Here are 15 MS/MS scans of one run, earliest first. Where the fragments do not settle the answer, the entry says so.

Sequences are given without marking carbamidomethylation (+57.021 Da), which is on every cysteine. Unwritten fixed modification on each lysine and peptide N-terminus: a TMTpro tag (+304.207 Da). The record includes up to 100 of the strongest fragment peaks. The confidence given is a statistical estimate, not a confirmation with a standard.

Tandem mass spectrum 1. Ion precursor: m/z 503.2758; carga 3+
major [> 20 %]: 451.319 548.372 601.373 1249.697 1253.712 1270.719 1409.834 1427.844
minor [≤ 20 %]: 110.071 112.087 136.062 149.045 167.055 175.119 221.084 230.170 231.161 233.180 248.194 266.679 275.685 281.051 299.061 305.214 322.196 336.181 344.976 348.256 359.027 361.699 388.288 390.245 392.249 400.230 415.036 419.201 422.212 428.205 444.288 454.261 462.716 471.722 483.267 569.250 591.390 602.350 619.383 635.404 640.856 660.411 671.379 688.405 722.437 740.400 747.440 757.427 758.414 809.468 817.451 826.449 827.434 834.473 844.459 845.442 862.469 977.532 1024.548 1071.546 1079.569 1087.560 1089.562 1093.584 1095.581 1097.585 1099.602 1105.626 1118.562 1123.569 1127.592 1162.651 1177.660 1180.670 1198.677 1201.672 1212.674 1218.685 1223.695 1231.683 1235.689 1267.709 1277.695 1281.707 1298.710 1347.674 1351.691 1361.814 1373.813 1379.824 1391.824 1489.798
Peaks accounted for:
ion	m/z
y1 +K	451.32
y2 +P	548.37
y3 +S	635.40
y4 +S	722.44
b1++ +R	231.16
b2++ +A	266.68
b3 +S	619.38
b3-H2O	601.37
b4-H3PO4	688.41
b5-H2O++	428.21
b6-H3PO4	862.47
b6-H2O++	471.72
a3	591.39
Imm-R-NH3	112.09
tag ion	305.21
Peptide: RASS(ph)SSPK (55%); else RAS(ph)SSSPK (40%)
Neutral mass: 1506.806 Da

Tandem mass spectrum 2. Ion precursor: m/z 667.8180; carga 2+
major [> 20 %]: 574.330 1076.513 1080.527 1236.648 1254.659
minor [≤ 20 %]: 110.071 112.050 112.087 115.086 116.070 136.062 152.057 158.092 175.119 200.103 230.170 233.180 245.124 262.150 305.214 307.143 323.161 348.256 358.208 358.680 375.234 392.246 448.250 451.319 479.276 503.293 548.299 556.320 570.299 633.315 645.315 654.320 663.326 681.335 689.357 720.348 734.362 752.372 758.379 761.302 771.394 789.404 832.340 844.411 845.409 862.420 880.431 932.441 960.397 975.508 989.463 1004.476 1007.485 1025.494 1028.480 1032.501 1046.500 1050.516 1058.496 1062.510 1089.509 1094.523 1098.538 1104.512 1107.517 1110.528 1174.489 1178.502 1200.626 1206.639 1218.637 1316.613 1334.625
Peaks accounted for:
ion	m/z
y1 +R	175.12
y2 +S	262.15
y3 +L	375.23
y4 +Q	503.29
y5 +A	574.33
y6 +D	689.36
b1 +S	392.25
b2 +S	479.28
b4 +S(ph)D	761.30
b5 +A	832.34
b6 +Q	960.40
y1-NH3	158.09
y2-NH3	245.12
y3-NH3	358.21
y5-H2O	556.32
y7-H3PO4	758.38
y8-H3PO4	845.41
b3-H3PO4	548.30
b4-H3PO4	663.33
b5-H3PO4	734.36
b6-H3PO4	862.42
b7-H3PO4	975.51
precursor	1334.63
Imm-R-NH3	112.09
tag ion	305.21
Peptide: SSS(ph)DAQLSR (98%)
Calculated monoisotopic mass: 1333.6200 Da | Mass error: +1.1 ppm | Neutral mass: 1333.621 Da

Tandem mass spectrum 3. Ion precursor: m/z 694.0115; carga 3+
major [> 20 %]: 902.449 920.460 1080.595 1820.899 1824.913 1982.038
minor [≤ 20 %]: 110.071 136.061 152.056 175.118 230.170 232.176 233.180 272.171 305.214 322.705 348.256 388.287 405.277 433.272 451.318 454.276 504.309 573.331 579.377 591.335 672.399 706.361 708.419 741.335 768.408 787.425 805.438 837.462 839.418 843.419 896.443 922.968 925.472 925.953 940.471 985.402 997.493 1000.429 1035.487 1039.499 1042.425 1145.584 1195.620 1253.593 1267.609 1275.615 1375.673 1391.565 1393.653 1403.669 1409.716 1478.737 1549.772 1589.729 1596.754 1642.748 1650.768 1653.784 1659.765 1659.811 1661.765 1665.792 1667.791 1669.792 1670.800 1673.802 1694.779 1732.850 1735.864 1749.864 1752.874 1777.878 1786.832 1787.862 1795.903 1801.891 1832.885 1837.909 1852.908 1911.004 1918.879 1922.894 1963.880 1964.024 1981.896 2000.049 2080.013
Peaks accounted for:
ion	m/z
y3 +GKA	579.38
y4 +E	708.42
y5 +E	837.46
y7 +SR	1080.60
y8 +D	1195.62
y10 +VD	1409.72
b1 +Q	433.27
b2 +A	504.31
b6	1000.43
y11-H3PO4	1478.74
y12-H3PO4	1549.77
b3-H3PO4	573.33
b4-H3PO4	672.40
b5-H3PO4	787.43
b6-H3PO4	902.45
b8-H3PO4	1145.58
b10-H3PO4	1403.67
a1	405.28
precursor	2080.01
tag ion	305.21
Peptide: QAS(ph)VDDSREEGKA (99%)
Calculated monoisotopic mass: 2079.0131 Da | Mass error: -0.2 ppm | Neutral mass: 2079.013 Da

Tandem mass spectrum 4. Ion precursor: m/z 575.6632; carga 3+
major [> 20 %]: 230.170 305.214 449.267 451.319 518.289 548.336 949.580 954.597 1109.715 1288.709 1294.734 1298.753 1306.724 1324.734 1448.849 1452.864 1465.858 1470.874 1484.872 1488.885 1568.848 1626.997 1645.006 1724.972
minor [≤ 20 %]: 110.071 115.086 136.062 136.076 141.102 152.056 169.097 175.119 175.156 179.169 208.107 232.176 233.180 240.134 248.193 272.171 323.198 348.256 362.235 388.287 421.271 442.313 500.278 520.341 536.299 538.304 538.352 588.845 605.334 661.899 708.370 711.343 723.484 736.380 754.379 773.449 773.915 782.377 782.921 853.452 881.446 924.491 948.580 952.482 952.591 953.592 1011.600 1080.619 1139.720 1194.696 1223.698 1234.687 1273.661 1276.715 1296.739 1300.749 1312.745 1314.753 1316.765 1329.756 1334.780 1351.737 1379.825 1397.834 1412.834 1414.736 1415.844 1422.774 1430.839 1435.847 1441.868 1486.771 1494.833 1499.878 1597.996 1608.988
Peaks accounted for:
ion	m/z
y1 +K	451.32
y2++ +K	442.31
y4 +PE	1109.72
y5 +S(ph)	1276.72
b1 +G	362.24
b2 +S	449.27
b3-H3PO4	518.29
b6-H3PO4++	588.85
a2	421.27
precursor	1724.97
tag ion	305.21
Peptide: GSS(ph)PEKK (90%)
Calculated monoisotopic mass: 1723.9691 Da | Mass error: -0.8 ppm | Neutral mass: 1723.968 Da

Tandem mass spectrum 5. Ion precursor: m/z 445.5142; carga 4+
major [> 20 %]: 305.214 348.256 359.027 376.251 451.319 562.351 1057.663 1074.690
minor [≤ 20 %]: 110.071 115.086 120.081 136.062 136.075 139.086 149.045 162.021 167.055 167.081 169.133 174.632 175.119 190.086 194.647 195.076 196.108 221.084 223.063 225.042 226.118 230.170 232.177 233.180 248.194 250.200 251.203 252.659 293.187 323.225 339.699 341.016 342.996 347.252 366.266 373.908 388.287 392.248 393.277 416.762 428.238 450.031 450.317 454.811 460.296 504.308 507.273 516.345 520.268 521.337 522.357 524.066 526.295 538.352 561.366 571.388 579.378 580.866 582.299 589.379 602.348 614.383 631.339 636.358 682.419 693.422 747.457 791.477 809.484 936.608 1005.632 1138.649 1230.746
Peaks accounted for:
ion	m/z
y1 +K	451.32
y2 +Q	579.38
b1 +A	376.25
b2 +Q	504.31
b3 +K	936.61
y2-H2O	561.37
y2-NH3	562.35
y5-H3PO4++	589.38
b3-NH3++	460.30
b4-H3PO4	1005.63
b6-H3PO4	1230.75
a1	348.26
tag ion	305.21
Peptide: AQKS(ph)PQK (99%)
Calculated monoisotopic mass: 1778.0273 Da | Mass error: +0.2 ppm | Neutral mass: 1778.028 Da

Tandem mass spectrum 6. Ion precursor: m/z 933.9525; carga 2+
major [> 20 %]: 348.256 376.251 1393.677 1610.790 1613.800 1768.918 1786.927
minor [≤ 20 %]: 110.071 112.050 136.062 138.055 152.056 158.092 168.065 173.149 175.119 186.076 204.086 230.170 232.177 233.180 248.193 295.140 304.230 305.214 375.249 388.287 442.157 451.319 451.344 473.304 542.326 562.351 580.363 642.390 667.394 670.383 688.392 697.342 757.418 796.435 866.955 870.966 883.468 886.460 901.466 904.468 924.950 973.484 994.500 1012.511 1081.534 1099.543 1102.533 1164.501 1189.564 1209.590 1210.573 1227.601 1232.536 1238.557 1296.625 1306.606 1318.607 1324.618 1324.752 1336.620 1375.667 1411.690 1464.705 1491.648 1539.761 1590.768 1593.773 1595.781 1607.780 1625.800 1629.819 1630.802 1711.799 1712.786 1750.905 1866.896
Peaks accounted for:
ion	m/z
y1 +K	451.32
y2 +E	580.36
y3 +S	667.39
y4 +E	796.44
y5 +S	883.47
y6 +E	1012.51
y7 +S	1099.54
y8 +Q	1227.60
y10 +PS(ph)	1491.65
b1 +A	376.25
b2 +P	473.30
y2-H2O	562.35
y6-H2O	994.50
y7-H2O	1081.53
y8-H2O	1209.59
y8-NH3	1210.57
y9-H3PO4	1296.63
y10-H3PO4	1393.68
y10-H3PO4++	697.34
b3-H3PO4	542.33
b4-H3PO4	670.38
b5-H3PO4	757.42
b6-H3PO4	886.46
b7-H3PO4	973.48
b8-H3PO4	1102.53
b9-H3PO4	1189.56
b10-H3PO4	1318.61
a1	348.26
precursor-H2O++	924.95
precursor	1866.90
tag ion	305.21
Peptide: APS(ph)QSESESEK (99%)
Calculated monoisotopic mass: 1865.8905 Da | Mass error: -0.0 ppm | Neutral mass: 1865.890 Da

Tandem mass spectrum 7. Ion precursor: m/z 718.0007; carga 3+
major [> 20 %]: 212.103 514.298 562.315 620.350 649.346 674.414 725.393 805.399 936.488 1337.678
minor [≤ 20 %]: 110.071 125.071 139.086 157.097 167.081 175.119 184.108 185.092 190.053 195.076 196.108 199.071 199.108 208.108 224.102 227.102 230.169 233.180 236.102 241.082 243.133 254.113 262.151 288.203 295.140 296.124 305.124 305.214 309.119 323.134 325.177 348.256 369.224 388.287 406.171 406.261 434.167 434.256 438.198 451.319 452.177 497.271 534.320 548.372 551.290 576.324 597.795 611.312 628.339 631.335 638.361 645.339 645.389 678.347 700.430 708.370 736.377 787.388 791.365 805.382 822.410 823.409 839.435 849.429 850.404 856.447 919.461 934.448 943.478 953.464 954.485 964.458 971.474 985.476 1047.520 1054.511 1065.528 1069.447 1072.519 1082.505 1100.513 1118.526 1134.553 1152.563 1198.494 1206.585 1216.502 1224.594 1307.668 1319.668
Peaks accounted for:
ion	m/z
y1 +R	175.12
y2 +L	288.20
y4 +PE	514.30
y5 +N	628.34
y6 +P	725.39
y7 +N	839.44
y8 +P	936.49
y9 +E	1065.53
y10 +S	1152.56
b1 +E	434.26
b2 +Q	562.32
b3 +S	649.35
b4 +S	736.38
b8	1216.50
y4-NH3	497.27
y5-NH3	611.31
y6-NH3	708.37
y7-NH3	822.41
y8-NH3	919.46
y9-H2O	1047.52
y10-H2O	1134.55
b3-H2O	631.34
b5-H3PO4	805.40
b7-H2O	1069.45
b8-H3PO4	1118.53
b8-H2O	1198.49
a1	406.26
a2	534.32
internal PS-CO	157.10
internal PS-H2O	167.08
internal PN-CO	184.11
internal PS	185.09
internal EP-CO	199.11
internal PN	212.10
internal EP	227.10
internal EL	243.13
internal EPNP	438.20
tag ion	305.21
Peptide: EQSSS(ph)PSEPNPNPELR (90%); else EQSSSPS(ph)EPNPNPELR (5%)
Calculated monoisotopic mass: 2150.9806 Da | Mass error: -0.2 ppm | Neutral mass: 2150.980 Da

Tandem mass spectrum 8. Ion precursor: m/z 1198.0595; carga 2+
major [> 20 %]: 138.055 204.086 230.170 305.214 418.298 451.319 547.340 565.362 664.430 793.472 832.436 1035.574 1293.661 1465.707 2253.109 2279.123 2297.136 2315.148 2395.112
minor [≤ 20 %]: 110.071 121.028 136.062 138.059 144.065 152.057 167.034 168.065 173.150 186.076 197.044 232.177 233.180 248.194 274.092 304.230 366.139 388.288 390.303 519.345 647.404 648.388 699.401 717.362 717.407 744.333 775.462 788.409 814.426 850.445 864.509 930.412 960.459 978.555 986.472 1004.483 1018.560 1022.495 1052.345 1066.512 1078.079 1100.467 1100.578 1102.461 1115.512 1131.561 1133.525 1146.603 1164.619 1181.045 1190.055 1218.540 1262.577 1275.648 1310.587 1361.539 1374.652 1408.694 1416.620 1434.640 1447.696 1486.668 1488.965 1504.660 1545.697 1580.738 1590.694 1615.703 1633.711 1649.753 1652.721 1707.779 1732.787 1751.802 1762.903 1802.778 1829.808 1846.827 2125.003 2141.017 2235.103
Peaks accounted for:
ion	m/z
y1 +K	451.32
y2 +N	565.36
y3 +V	664.43
y4 +E	793.47
y5 +A	864.51
y6 +N	978.56
y7 +G	1035.57
y8 +E	1164.62
y9 +E	1293.66
y10 +D	1408.69
y11 +G	1465.71
y12 +D	1580.74
b1 +L	418.30
b2 +E	547.34
b3 +T	648.39
b5 +S(ph)D	930.41
b7 +GD	1102.46
y3-NH3	647.40
y4-H2O	775.46
y8-H2O	1146.60
y9-H2O	1275.65
y11-H2O	1447.70
y13-H3PO4	1649.75
b4-H3PO4	717.41
b5-H3PO4	832.44
b7-H3PO4	1004.48
b8-H3PO4	1133.53
b9-H3PO4	1262.58
b12-H3PO4	1504.66
b13-H3PO4	1633.71
b14-H3PO4	1732.79
b15-H3PO4	1846.83
a1	390.30
a2	519.35
precursor	2395.11
tag ion	305.21
Peptide: LETS(ph)DGDEEGNAEVNK (99%)
Calculated monoisotopic mass: 2394.1085 Da | Mass error: -1.7 ppm | Neutral mass: 2394.104 Da

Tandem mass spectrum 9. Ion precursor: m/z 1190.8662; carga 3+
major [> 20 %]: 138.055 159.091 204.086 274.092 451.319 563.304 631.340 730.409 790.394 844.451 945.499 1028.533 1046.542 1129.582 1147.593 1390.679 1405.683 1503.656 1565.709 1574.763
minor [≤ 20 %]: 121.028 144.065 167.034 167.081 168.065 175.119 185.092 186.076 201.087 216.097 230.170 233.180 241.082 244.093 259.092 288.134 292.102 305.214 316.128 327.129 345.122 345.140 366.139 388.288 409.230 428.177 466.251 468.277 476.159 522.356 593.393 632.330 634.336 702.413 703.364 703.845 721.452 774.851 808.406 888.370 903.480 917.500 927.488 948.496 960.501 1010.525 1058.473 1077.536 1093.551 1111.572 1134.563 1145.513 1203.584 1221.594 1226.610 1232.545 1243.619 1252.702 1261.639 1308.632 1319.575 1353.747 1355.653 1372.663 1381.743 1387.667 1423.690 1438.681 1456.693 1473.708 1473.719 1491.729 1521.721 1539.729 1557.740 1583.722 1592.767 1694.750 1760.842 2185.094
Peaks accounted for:
ion	m/z
y1 +R	175.12
y3 +PH	409.23
y4 +G	466.25
y5 +P	563.30
y8 +SAS(ph)	888.37
y10 +GI	1058.47
y11 +S	1145.51
y12 +S	1232.55
y13 +S	1319.58
y15 +PS	1503.66
b1 +Y	468.28
b2 +Y	631.34
b3 +V	730.41
b4 +N	844.45
b5 +T	945.50
b6 +T	1046.54
b7 +T	1147.59
b8 +N	1261.64
b9 +E	1390.68
b10 +T	1491.73
b11 +T	1592.77
y6-H3PO4	632.33
y7-H3PO4	703.36
y8-H3PO4	790.39
y9-H3PO4	903.48
y10-H3PO4	960.50
y12-H3PO4	1134.56
y13-H3PO4	1221.59
y14-H3PO4	1308.63
y15-H3PO4	1405.68
y16-H3PO4	1565.71
y17-H3PO4	1694.75
b5-H2O	927.49
b6-H2O	1028.53
b7-H2O	1129.58
b8-H2O	1243.62
b9-H2O	1372.66
b10-H2O	1473.72
b11-H2O	1574.76
b12-H2O	1760.84
a3	702.41
a5	917.50
internal PS-H2O	167.08
internal PS	185.09
internal NT	216.10
internal NE	244.09
internal TW	288.13
internal WE	316.13
internal TNE-H2O	327.13
internal CPS	345.12
internal TNE	345.14
internal WEC	476.16
Imm-W	159.09
tag ion	305.21
Peptide: YYVNTTTNETTWECPSSSSGISAS(ph)PGPHR (99%)
Calculated monoisotopic mass: 3569.5731 Da | Mass error: +1.0 ppm | Neutral mass: 3569.577 Da

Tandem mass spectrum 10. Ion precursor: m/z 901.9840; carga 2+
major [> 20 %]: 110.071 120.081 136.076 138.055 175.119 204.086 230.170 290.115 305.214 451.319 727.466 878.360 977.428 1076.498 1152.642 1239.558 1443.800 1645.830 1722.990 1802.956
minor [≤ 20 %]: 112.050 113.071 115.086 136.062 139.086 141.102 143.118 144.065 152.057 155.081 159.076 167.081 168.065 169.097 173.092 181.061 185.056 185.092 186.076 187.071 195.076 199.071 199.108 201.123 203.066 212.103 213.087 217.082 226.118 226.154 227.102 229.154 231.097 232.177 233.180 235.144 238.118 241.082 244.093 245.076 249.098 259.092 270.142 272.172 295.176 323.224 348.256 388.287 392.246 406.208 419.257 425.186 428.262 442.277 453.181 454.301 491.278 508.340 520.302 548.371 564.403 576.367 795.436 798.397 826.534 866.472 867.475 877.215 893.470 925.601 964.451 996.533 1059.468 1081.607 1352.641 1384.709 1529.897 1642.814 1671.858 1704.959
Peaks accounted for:
ion	m/z
y1 +K	451.32
y2 +L	564.40
y3 +Y	727.47
y4 +V	826.53
y5 +V	925.60
y8 +TY(ph)D	1384.71
b1 +N	419.26
b2 +T	520.30
b4 +Y(ph)D	878.36
b5 +V	977.43
b6 +V	1076.50
b7 +Y	1239.56
b8 +L	1352.64
b6-NH3	1059.47
precursor-NH3++	893.47
precursor	1802.96
Imm-Y	136.08
tag ion	305.21
Peptide: NTY(ph)DVVYLK (99%)
Calculated monoisotopic mass: 1801.9512 Da | Mass error: +1.2 ppm | Neutral mass: 1801.953 Da

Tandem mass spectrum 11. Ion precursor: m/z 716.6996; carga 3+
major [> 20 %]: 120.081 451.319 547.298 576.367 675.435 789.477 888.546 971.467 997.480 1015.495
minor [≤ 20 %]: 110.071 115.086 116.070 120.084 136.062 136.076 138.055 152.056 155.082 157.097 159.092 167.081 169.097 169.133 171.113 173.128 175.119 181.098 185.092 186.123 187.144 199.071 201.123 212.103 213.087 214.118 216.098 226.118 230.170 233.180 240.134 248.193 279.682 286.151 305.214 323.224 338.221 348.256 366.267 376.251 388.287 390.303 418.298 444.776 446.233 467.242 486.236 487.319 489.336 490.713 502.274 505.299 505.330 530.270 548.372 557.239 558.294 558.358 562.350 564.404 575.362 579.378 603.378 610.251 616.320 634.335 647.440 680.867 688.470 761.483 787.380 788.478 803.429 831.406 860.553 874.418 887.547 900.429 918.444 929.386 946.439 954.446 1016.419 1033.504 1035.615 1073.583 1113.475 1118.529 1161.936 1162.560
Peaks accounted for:
ion	m/z
y1 +R	175.12
y4 +PFQ	547.30
y7 +NTS(ph)	929.39
y8 +S	1016.42
y9 +P	1113.48
y9++	557.24
b1 +I	418.30
b2 +S	505.33
b3 +A	576.37
b4 +V	675.44
b5 +N	789.48
b6 +V	888.55
b7 +F	1035.62
y2-NH3	286.15
y4-NH3	530.27
y5-H3PO4	616.32
y7-H3PO4	831.41
y8-H3PO4	918.44
y9-H3PO4	1015.50
y10-H3PO4	1162.56
b2-H2O	487.32
b3-H2O	558.36
a1	390.30
a3	548.37
a4	647.44
a5	761.48
a6	860.55
internal PS-CO	157.10
internal PS-H2O	167.08
internal AV	171.11
internal PS	185.09
internal VN-CO	186.12
internal VN	214.12
internal NT	216.10
Imm-F	120.08
tag ion	305.21
Peptide: ISAVNVFPSNTS(ph)PFQR (70%); else ISAVNVFPSNT(ph)SPFQR (25%)
Neutral mass: 2147.077 Da

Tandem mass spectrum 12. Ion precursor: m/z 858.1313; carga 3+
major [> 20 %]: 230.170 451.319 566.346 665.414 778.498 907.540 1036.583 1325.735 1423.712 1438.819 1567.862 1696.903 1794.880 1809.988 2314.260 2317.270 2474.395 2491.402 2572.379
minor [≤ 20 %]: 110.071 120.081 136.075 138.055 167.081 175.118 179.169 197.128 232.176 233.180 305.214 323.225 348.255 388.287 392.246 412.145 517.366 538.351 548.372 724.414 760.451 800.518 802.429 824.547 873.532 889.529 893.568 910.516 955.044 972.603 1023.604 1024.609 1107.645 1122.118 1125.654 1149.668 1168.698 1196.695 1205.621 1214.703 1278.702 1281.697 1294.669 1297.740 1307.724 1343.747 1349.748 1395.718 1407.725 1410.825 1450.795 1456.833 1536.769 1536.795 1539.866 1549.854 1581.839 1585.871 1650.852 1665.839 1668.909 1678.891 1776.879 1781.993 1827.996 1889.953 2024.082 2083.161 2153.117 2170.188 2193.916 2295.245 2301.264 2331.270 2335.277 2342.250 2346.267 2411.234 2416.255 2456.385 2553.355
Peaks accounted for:
ion	m/z
y1 +K	451.32
y2 +D	566.35
y3 +V	665.41
y4 +L	778.50
y5 +E	907.54
y6 +E	1036.58
y7 +L	1149.67
y8 +E	1278.70
y9 +A	1349.75
y10 +T	1450.80
y11 +M	1581.84
b1 +S	392.25
b2 +K	824.55
b6	1294.67
b7 +E	1423.71
b8 +L	1536.80
b9 +E	1665.84
b10 +E	1794.88
y5-H2O	889.53
y12-H3PO4	1650.85
y13-H3PO4	2083.16
b3-H3PO4	893.57
b4-H3PO4	1024.61
b5-H3PO4	1125.65
b5-H2O	1205.62
b6-H3PO4	1196.70
b7-H3PO4	1325.74
b8-H3PO4	1438.82
b9-H3PO4	1567.86
b10-H3PO4	1696.90
b10-H2O	1776.88
b11-H3PO4	1809.99
b11-H2O	1889.95
b13-H3PO4	2024.08
a7	1395.72
precursor	2572.38
tag ion	305.21
Peptide: SKS(ph)MTAELEELVDK (99%)
Calculated monoisotopic mass: 2571.3689 Da | Mass error: +1.2 ppm | Neutral mass: 2571.372 Da

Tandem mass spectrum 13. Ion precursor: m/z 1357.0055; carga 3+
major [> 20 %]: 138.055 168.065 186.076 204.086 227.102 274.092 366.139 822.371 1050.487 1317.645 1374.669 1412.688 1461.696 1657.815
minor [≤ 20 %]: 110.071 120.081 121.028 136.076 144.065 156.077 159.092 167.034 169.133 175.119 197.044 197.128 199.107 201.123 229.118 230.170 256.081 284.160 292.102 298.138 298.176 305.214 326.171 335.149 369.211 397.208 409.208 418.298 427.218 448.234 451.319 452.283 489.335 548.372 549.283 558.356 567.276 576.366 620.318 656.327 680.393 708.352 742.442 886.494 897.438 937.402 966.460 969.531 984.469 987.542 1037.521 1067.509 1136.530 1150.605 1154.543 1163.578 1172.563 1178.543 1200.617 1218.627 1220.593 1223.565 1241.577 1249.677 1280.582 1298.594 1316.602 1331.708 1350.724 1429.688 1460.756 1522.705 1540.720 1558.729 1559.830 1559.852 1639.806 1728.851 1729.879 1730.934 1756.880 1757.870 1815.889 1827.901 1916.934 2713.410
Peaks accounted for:
ion	m/z
y1 +R	175.12
y2 +C	335.15
y3 +I	448.23
y4 +T	549.28
y5 +A	620.32
y7 +DS	822.37
y8 +D	937.40
y9 +L	1050.49
y10 +I	1163.58
y11 +G	1220.59
y12 +P	1317.65
y13 +G	1374.67
y14 +S	1461.70
y17 +APV	1728.85
y18 +S	1815.89
y19 +T	1916.93
b1 +L	418.30
b2 +A	489.34
b3 +S(ph)	656.33
b6 +PSG	897.44
b7 +S	984.47
b11	1316.60
b12 +L	1429.69
b13 +E	1558.73
b15 +VV	1756.88
b16 +A	1827.90
b3-H3PO4	558.36
b5-H3PO4	742.44
b7-H3PO4	886.49
b7-H2O	966.46
b8-H3PO4	987.54
b8-H2O	1067.51
b9-H2O	1154.54
b10-H2O	1241.58
b11-H3PO4	1218.63
b11-H2O	1298.59
b12-H3PO4	1331.71
b13-H3PO4	1460.76
b13-H2O	1540.72
b14-H3PO4	1559.83
internal PV-CO	169.13
internal PV	197.13
internal PE-CO	199.11
internal VT	201.12
internal PE	227.10
internal EV	229.12
internal PVS	284.16
internal APE	298.14
internal PEV	326.17
internal VAPE	397.21
internal PEVT	427.22
tag ion	305.21
b15 M+1	1757.87
Peptide: LAS(ph)PSGSTSSGLEVVAPEVTSAPVSGPGILDDSATICR (80%); else LASPS(ph)GSTSSGLEVVAPEVTSAPVSGPGILDDSATICR (15%)
Neutral mass: 4067.995 Da

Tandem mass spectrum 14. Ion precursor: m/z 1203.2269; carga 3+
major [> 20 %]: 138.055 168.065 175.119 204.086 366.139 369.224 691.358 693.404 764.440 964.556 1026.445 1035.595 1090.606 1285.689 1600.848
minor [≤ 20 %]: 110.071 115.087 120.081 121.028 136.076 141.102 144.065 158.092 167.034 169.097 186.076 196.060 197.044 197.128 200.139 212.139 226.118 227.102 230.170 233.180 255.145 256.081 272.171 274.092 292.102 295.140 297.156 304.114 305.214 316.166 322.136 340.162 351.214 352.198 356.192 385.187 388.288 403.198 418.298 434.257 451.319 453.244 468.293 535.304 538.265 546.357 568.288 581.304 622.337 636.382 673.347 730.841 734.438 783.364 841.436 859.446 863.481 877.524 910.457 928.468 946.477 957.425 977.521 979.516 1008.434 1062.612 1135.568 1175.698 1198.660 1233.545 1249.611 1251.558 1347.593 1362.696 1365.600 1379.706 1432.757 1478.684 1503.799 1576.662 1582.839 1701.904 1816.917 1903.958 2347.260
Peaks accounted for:
ion	m/z
y1 +R	175.12
y2 +P	272.17
y3 +P	369.22
y4 +V	468.29
y6 +PA	636.38
y7 +G	693.40
y8 +A	764.44
y9 +L	877.52
y10 +S	964.56
y11 +A	1035.60
y12 +Y	1198.66
y13 +S	1285.69
y14 +F	1432.76
y15 +A	1503.80
y16 +P	1600.85
y17 +T	1701.90
y18 +D	1816.92
y19 +S	1903.96
b1 +E	434.26
b2 +T	535.30
b3 +S	622.34
b6 +S(ph)PA	957.43
b11	1576.66
y1-NH3	158.09
y2-NH3	255.15
y3-H2O	351.21
y3-NH3	352.20
y16-H2O	1582.84
b4-H3PO4	691.36
b6-H3PO4	859.45
b7-H3PO4	1026.45
b9-H3PO4	1251.56
b10-H3PO4	1365.60
b11-H3PO4	1478.68
internal PA-CO	141.10
internal PA	169.10
internal VP	197.13
internal PQ	226.12
internal AGPA	297.16
internal SDT	304.11
internal PAF	316.17
internal PQN	340.16
internal QNL	356.19
internal PAFS	403.20
internal PQNL	453.24
internal PQNLQ	581.30
Imm-F	120.08
Imm-Y	136.08
tag ion	305.21
Peptide: ETSS(ph)PAS(ph)PQNLQSDTPAFSYASLAGPAVPPR (98%)
Calculated monoisotopic mass: 3606.6605 Da | Mass error: -0.5 ppm | Neutral mass: 3606.659 Da

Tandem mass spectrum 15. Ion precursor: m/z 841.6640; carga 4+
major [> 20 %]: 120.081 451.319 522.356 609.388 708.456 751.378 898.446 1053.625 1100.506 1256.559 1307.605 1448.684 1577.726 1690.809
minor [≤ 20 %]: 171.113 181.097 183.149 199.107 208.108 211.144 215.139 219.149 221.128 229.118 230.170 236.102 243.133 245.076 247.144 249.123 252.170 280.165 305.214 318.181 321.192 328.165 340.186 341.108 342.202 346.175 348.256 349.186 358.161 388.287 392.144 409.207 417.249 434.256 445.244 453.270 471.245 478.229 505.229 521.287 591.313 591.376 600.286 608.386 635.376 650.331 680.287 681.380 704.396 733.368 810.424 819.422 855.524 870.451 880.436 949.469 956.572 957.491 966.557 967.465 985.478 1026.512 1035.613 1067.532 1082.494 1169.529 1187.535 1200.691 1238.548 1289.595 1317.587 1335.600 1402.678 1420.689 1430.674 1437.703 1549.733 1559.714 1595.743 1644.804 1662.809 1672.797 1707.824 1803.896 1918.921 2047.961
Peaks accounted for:
ion	m/z
y1 +K	451.32
y2 +A	522.36
y3 +S	609.39
y4 +V	708.46
y5 +F	855.52
y6 +T	956.57
y7 +P	1053.63
y8 +F	1200.69
b1 +E	434.26
b2 +S	521.29
b3 +E	650.33
b4 +T	751.38
b5 +F	898.45
b6 +S	985.48
b7 +D	1100.51
b8 +S	1187.54
y3-H2O	591.38
y7-H2O	1035.61
b4-H2O	733.37
b5-H2O	880.44
b6-H2O	967.47
b7-H2O	1082.49
b8-H2O	1169.53
b9-H3PO4	1256.56
b12-H3PO4	1595.74
a5	870.45
internal PT-CO	171.11
internal PT-H2O	181.10
internal PI-CO	183.15
internal PT	199.11
internal PI	211.14
internal IE-CO	215.14
internal FV-CO	219.15
internal TF-CO	221.13
internal ID	229.12
internal IE	243.13
internal DE	245.08
internal FV	247.14
internal TF	249.12
internal FPT-H2O	328.17
internal PIE	340.19
internal IID	342.20
internal FPT	346.18
internal IDE	358.16
internal DEF	392.14
internal PTFV	445.24
internal PIEI	453.27
internal EIID	471.25
internal IDEF	505.23
internal PIEIID	681.38
Imm-F	120.08
tag ion	305.21
Peptide: ESETFSDSS(ph)PIEIIDEFPTFVSAK (98%)
Calculated monoisotopic mass: 3362.6344 Da | Mass error: -2.2 ppm | Neutral mass: 3362.627 Da

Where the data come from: Sample species: Rattus norvegicus. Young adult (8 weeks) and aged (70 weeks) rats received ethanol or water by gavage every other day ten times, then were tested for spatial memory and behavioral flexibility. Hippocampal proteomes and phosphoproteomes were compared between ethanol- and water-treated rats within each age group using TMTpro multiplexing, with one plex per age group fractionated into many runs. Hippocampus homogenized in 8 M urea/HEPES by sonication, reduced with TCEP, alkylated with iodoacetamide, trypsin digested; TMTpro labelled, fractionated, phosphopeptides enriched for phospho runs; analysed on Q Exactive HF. Sample conditions: material: hippocampus; time: aged (70 weeks old at start); extract: phosphopeptide enrichment; tmt mix: ethanol gavage and water gavage rats; fraction: 11. Proteins were digested with trypsin. Spectra from Q Exactive HF.